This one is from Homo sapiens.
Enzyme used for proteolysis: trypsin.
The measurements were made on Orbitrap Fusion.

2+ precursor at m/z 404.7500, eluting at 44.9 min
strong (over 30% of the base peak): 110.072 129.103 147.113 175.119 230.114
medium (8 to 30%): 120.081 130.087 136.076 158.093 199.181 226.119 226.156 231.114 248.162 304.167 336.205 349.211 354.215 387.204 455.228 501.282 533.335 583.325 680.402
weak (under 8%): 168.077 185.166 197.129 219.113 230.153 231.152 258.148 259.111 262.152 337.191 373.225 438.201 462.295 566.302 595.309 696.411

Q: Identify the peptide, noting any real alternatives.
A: KFALTTK, 0.99

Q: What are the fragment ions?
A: y(1)-H2O at 129.103; y(1) at 147.113; y(1)-NH3 at 130.087; y(6) at 680.402; y(5) at 533.335; immonium F at 120.081; y(3) at 349.211; y(2) at 248.162; y(4) at 462.295; y(2)-H2O at 230.153